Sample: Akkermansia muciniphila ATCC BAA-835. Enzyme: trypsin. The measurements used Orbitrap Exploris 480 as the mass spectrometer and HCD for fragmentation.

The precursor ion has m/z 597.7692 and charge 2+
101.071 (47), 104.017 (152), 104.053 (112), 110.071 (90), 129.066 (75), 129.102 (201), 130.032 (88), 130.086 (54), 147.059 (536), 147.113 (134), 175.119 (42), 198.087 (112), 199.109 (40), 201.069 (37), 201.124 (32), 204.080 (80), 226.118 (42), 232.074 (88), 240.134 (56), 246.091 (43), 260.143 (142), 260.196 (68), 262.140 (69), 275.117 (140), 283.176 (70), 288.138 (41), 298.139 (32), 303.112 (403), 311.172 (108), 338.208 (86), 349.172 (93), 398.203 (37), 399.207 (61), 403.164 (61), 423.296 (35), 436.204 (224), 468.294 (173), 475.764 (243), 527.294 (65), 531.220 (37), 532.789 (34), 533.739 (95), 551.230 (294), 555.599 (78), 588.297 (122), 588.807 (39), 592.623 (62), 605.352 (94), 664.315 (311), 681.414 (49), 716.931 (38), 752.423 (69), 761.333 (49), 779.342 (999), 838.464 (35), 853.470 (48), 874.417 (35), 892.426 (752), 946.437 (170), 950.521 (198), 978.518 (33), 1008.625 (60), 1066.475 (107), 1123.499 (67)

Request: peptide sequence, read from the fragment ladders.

The precursor at m/z 597.7692, charge 2+, has a neutral mass of 1193.524 Da.

y series read C-terminus first; origin at water plus a proton (19.018):
y1 147.113: +128.095 = K
y2 262.140: +115.027 = D
y3 349.172: +87.032 = S
y4 436.204: +87.032 = S
y5 551.230: +115.026 = D
y6 664.315: +113.085 = L/I
y7 779.342: +115.027 = D
y8 892.426: +113.084 = L/I
y(n) 1066.475: +174.049 = maybe A + C, or S + S; order not shown
y(n) 1123.499: +57.024 = G
Whole peptide (MH+) minus the last y ion: 71.03 = A

b series, N-terminal end first, starting from the mass of a proton (1.007):
b(n) 129.066: +128.059 = maybe Q, or A + G; order not shown
b(n) 303.112: +174.046 = maybe A + C, or S + S; order not shown
b(n) 531.220: +228.108 = maybe D + L/I, or E + V, or M + P; order not shown

Combined: AG[gap 174.046]LDLDSSDK. These steps give only the mass of each gap. L is written for L/I.

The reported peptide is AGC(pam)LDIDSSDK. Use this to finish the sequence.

- C(pam): calculated 174.046, observed 174.046
Whole peptide: calculated 1193.523 Da, measured 1193.524.

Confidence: fairly confident
Ions assigned: 101.071 = a2, 129.066 = b2, 129.102 = y1-H2O, 130.086 = y1-NH3, 147.113 = y1, 204.080 = internal GC(pam)-CO, 232.074 = internal GC(pam), 260.143 = internal C(pam)L-CO, 262.140 = y2, 275.117 = a3, 288.138 = internal C(pam)L, 303.112 = b3, 349.172 = y3, 403.164 = internal C(pam)LD, 436.204 = y4, 531.220 = b5, 533.739 = y9 2+, 551.230 = y5, 664.315 = y6, 761.333 = y7-H2O, 779.342 = y7, 874.417 = y8-H2O, 892.426 = y8, 1066.475 = y9, 1123.499 = y10